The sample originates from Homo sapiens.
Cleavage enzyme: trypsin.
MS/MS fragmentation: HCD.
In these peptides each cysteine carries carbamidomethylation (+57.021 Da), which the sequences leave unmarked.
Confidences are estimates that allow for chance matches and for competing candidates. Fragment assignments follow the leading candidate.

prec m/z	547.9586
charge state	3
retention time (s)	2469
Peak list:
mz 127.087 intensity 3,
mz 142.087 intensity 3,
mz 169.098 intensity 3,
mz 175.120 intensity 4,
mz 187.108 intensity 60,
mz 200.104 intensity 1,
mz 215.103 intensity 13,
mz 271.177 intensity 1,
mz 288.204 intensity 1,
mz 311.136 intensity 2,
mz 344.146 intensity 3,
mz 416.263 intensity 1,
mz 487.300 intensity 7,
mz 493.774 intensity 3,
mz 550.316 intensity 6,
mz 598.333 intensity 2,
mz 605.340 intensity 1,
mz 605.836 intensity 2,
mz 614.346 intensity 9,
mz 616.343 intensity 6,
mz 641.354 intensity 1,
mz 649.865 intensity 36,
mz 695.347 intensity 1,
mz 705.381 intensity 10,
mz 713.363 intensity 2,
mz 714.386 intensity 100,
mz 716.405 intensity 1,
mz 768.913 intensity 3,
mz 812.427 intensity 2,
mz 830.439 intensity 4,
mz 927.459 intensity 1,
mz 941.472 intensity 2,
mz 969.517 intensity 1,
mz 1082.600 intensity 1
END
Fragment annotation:
175.120  y1
187.108  a2
200.104  int AQ
215.103  b2
344.146  b3
493.774  y7^2+
550.316  y8^2+
605.340  b10^2+
605.836  y9-NH3^2+
614.346  y9^2+
641.354  y10-NH3^2+
649.865  y10^2+
705.381  y11-H2O^2+
714.386  y11^2+
812.427  b7
830.439  y6
969.517  y7-NH3
1082.600  y8-NH3
Candidates:
1) DVEAQLRRLQEER (confidence 0.90)
Mods: none
Formula: C67H116N24O24
Theoretical neutral mass: 1640.8594 Da
Precursor mass error: -3.3 ppm
Share of listed intensity explained: 86%
From protein: Baculoviral IAP repeat-containing protein 7 (BIRC7, Q96CA5)
Location: 238-250
Protein's organism: Homo sapiens
Neutral mass: 1640.854 Da
Residues whose order the peaks leave open: D1-V2, R8-Q10